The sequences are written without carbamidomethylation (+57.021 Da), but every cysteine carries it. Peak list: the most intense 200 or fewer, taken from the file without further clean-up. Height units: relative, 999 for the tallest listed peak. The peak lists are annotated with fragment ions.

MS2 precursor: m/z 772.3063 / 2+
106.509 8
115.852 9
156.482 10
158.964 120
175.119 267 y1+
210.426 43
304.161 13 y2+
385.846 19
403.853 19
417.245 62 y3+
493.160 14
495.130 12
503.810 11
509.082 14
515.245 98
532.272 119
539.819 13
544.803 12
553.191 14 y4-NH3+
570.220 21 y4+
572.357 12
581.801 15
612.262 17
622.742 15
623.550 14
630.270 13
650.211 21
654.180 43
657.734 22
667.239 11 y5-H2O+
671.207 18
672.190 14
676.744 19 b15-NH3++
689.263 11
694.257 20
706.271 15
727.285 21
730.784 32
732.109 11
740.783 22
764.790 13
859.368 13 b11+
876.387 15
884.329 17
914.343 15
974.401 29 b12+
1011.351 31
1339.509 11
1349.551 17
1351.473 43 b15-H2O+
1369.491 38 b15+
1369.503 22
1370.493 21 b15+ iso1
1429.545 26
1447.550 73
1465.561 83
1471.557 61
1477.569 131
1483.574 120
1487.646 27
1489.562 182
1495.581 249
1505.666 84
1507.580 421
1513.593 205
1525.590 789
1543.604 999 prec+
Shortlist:
  GGSGGGGGESRDDIER and a calcium ion in place of two protons (+37.947 Da), position not fixed by the fragments | 0.40
Neutral mass: 1542.598 Da

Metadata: Organism: Nitrososphaera viennensis EN76. Sample details: strain: EN76; material: membrane fraction; medium: freshwater medium with ammonium chloride and pyruvate; setting: continuous bioreactor culture; extract: n-dodecyl-beta-D-maltoside solubilised membrane proteins, gel bands. Protein digestion was performed with trypsin. The instrument in this experiment was Q Exactive HF. The software merged each recognised isotope cluster into one peak at charge 1.